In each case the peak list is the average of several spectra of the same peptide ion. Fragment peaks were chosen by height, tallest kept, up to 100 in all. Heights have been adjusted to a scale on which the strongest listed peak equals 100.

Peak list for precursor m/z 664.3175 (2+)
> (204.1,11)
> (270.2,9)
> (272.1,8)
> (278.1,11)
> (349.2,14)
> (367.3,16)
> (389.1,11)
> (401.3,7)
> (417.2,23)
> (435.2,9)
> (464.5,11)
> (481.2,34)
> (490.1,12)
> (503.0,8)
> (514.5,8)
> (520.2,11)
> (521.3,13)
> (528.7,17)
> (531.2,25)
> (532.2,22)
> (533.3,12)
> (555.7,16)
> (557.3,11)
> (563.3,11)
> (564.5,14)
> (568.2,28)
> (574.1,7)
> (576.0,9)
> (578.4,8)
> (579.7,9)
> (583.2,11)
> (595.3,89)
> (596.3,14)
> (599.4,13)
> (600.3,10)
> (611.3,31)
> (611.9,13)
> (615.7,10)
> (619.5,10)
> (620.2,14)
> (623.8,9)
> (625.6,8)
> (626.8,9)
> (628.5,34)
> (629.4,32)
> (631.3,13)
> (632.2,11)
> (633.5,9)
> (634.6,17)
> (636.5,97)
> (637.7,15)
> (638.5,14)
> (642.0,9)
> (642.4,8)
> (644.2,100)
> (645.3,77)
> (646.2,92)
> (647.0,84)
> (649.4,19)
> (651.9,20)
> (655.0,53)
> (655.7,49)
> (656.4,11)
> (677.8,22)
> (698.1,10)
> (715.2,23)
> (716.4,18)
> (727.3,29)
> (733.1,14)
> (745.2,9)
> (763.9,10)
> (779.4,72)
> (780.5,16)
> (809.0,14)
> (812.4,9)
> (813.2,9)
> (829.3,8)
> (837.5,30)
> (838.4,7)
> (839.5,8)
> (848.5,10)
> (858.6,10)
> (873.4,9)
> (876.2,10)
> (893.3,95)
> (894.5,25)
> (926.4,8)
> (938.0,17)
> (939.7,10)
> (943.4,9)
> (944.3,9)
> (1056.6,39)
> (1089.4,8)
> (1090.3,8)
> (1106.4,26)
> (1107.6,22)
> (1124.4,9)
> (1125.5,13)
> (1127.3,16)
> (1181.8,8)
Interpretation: EAAYNLANNYGK, 99%
Molecular formula: C58H86N16O20
Calculated monoisotopic mass: 1326.6204 Da
Protein match: Vacuolar membrane protein pep3 (pep3, O74925)
Protein positions: 524-535
Order not fixed by the main ion series: E1-A2, L6-A7, G11-K12
Annotation: 204.1 y2; 272.1 b3; 349.2 y3-H2O; 367.3 y3; 417.2 b4-H2O; 435.2 b4; 481.2 y4; 521.3 a5; 531.2 b5-H2O; 564.5 y10++; 578.4 y5-NH3; 595.3 y5; 596.3 y5 M+1; 655.0 precursor-H2O++; 779.4 y7; 780.5 y7 M+1; 829.3 b8-H2O; 893.3 y8; 943.4 b9-H2O; 1056.6 y9; 1124.4 b10

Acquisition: Material from Schizosaccharomyces pombe was analysed. The fragmentation method was CID. Low-resolution MS/MS; allow 0.5 m/z on fragment masses.